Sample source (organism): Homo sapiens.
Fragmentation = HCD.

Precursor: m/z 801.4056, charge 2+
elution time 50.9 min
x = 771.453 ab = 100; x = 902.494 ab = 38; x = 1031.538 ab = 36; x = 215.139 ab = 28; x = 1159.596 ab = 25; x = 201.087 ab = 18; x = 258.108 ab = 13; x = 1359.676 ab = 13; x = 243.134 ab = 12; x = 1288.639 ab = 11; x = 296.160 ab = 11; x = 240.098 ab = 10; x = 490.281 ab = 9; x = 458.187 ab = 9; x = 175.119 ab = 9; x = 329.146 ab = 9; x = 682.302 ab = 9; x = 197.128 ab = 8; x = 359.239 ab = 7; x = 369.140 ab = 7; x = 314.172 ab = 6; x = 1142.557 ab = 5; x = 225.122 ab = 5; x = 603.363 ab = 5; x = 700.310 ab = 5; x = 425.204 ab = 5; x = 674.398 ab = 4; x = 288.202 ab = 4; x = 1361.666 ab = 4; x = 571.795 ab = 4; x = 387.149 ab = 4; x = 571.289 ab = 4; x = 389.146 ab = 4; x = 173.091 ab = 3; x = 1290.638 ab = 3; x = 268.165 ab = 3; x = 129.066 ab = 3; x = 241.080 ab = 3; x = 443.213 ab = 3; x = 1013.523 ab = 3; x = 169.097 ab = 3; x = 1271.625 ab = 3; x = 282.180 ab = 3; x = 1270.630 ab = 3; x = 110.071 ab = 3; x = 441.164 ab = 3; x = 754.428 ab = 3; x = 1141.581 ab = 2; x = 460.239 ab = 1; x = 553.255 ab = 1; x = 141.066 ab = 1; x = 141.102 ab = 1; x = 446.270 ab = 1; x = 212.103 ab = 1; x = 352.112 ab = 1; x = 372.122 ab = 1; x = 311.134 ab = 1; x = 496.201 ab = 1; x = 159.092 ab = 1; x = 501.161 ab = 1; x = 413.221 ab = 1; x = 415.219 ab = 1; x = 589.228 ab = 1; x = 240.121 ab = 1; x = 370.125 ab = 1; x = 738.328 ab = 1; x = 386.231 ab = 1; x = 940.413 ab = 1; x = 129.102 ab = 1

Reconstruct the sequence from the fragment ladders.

The neutral mass of the precursor (m/z 801.4056, 2+) is 1600.797 Da.

From a start of water plus a proton (19.018), the y ions read from the C-terminal end:
y1 175.119: +156.101 = R
y2 288.202: +113.083 = L/I
y3 359.239: +71.037 = A
y4 490.281: +131.042 = M
y5 603.363: +113.082 = L/I
y6 674.398: +71.035 = A
y7 771.453: +97.055 = P
y8 902.494: +131.041 = M
y9 1031.538: +129.044 = E
y10 1159.596: +128.058 = Q
y11 1288.639: +129.043 = E
y12 1359.676: +71.037 = A
Delta mass, final y ion to intact peptide (MH+): 242.13 = a mass that would fit E + L/I, or K + N

Beginning at a proton (1.007), read the b ions from the N-terminus:
b2 243.134: +242.127 = a mass that would fit E + L/I, or K + N
b3 314.172: +71.038 = A
b4 443.213: +129.041 = E
b6 700.310: +257.097 = a mass that would fit A + W, or C(+57.02) + P, or E + Q

Reading, N- to C-terminus: <242.127>AEQEMPALMALR (unresolved stretches are given as masses). Mass does not tell L from I, so L stands for either.

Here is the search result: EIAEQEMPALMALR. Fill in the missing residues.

Gap 242.127 -> EI (242.127)
The whole peptide comes to 1600.795 Da, against 1600.797 measured.

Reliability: almost certain
Peak assignments:
175.119,y1+
288.202,y2+
359.239,y3+
490.281,y4+
603.363,y5+
674.398,y6+
771.453,y7+
386.231,y7++
902.494,y8+
1031.538,y9+
1159.596,y10+
1288.639,y11+
1359.676,y12+
243.134,b2+
314.172,b3+
443.213,b4+
700.310,b6+
754.428,y7-NH3+
1013.523,y9-H2O+
1141.581,y10-H2O+
1270.630,y11-H2O+
225.122,b2-H2O+
296.160,b3-H2O+
425.204,b4-H2O+
553.255,b5-H2O+
682.302,b6-H2O+
215.139,a2+
415.219,a4+
141.102,internal PA-CO
169.097,internal PA
173.091,internal AE-CO
201.087,internal AE
240.098,internal EQ-H2O
258.108,internal EQ
282.180,internal PAL
311.134,internal AEQ-H2O
329.146,internal AEQ
369.140,internal EQE-H2O
387.149,internal EQE
389.146,internal QEM
413.221,internal MPAL
458.187,internal AEQE
1271.625,y11-H2O+ isotope